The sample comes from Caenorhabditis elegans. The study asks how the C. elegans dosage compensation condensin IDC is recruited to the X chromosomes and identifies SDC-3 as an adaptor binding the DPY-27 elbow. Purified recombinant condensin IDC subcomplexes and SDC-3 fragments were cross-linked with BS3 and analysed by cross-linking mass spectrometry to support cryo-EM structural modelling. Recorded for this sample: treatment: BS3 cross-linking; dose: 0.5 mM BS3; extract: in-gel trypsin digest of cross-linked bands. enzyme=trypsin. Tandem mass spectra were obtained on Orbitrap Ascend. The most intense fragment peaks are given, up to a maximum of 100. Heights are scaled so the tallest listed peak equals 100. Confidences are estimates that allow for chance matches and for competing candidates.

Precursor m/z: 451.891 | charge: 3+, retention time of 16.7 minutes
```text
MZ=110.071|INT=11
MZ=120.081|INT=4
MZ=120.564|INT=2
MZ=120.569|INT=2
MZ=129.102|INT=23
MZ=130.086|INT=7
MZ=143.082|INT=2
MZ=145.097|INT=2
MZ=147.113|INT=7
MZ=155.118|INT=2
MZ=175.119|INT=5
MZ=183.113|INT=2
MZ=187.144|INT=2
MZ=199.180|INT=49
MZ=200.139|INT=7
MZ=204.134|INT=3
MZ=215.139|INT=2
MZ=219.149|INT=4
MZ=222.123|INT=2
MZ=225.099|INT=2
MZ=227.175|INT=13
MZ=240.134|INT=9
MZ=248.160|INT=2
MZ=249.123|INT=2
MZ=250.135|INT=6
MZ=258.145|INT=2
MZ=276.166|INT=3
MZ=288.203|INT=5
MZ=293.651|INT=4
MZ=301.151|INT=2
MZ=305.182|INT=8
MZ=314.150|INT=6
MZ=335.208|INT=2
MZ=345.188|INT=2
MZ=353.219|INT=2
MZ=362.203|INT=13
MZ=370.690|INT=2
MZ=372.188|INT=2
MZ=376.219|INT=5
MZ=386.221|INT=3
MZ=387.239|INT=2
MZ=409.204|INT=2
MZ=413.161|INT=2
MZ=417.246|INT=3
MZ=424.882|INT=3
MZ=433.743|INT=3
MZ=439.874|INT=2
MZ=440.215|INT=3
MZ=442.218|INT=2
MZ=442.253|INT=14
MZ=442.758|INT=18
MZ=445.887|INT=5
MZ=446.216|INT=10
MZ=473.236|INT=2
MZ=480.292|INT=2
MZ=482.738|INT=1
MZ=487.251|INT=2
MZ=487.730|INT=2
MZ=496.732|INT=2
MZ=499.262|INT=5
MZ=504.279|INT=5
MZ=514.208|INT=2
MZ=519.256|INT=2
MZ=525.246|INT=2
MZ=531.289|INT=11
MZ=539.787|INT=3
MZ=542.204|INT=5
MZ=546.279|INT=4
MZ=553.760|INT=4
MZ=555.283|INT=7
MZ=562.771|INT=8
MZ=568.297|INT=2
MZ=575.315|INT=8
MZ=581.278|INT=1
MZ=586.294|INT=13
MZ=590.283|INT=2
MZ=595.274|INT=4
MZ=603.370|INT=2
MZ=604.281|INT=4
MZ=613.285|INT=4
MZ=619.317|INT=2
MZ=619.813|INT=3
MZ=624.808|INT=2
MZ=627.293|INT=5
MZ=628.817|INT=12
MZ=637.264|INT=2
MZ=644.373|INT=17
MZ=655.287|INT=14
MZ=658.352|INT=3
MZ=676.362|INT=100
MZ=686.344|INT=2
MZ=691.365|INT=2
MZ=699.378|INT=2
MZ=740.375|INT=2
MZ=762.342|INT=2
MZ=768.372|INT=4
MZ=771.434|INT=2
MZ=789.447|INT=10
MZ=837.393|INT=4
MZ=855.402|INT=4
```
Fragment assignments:
- 147.113: y1
- 248.160: y2
- 305.182: y3
- 362.203: y4
- 499.262: y5
- 250.135: y5(2+)
- 586.294: y6
- 293.651: y6(2+)
- 699.378: y7
- 568.297: y10(2+)
- 413.161: b3
- 542.204: b4
- 655.287: b5
- 768.372: b6
- 855.402: b7
- 496.732: b8(2+)
- 525.246: b9(2+)
- 553.760: b10(2+)
- 604.281: b11(2+)
- 129.102: y1-18
- 130.086: y1-17
- 624.808: y11-18(2+)
- 837.393: b7-18
- 487.730: b8-18(2+)
- 595.274: b11-18(2+)
- 514.208: a4
- 627.293: a5
- 740.375: a6
- 445.887: parent-18(3+)
- 446.216: parent-17(3+)
- 110.071: immonium H
Rank 1: SMH(+57.02)ELISHGGTK
Probability correct: 0.35
Could also be: (+57.02)-SMHELISHGGTK, 0.35
Same sequence; the site is what is uncertain.
Precursor neutral mass: 1352.651 Da